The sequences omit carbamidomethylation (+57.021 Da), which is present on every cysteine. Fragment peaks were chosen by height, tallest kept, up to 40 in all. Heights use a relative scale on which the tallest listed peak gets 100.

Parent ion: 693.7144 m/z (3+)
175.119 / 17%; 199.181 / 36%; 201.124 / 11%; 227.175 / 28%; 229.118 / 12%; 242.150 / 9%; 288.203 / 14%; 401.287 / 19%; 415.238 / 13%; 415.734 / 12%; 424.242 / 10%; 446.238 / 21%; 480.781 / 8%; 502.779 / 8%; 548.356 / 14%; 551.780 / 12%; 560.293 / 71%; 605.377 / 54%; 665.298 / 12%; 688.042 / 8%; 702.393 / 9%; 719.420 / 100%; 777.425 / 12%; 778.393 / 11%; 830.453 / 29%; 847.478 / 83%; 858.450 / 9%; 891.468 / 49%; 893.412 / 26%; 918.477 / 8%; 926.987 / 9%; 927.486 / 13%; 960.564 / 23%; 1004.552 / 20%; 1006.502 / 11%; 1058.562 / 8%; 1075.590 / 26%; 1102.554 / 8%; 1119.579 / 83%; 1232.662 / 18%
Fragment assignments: 175.119 [y1], 199.181 [a2], 201.124 [internal LD-CO], 227.175 [b2], 229.118 [internal LD], 242.150 [internal IQ], 288.203 [y2], 401.287 [y3], 415.734 [y7-NH3²⁺], 424.242 [y7²⁺], 446.238 [b8²⁺], 480.781 [y8²⁺], 502.779 [b9²⁺], 548.356 [y4], 551.780 [b10-NH3²⁺], 560.293 [b10²⁺], 605.377 [y5], 688.042 [precursor-NH3³⁺], 702.393 [y6-NH3], 719.420 [y6], 777.425 [b7], 830.453 [y7-NH3], 847.478 [y7], 891.468 [b8], 918.477 [y16-NH3²⁺], 926.987 [y16²⁺], 927.486 [y16²⁺ 13C], 960.564 [y8], 1004.552 [b9], 1058.562 [y9-NH3], 1075.590 [y9], 1102.554 [b10-NH3], 1119.579 [b10], 1232.662 [b11]
Peptide matches:
1. ILLDHNANIDIQNGFLLR: 0.99
Modifications: none; Calculated mass: 2078.1273 Da; Mass error: -2.8 ppm; Share of listed intensity explained: 91%; Observed mass: 2078.121 Da; Residues the ladder does not order: L3-A7

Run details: The sample: run type: standard. The method of fragmentation was HCD. Source: synthetic peptides.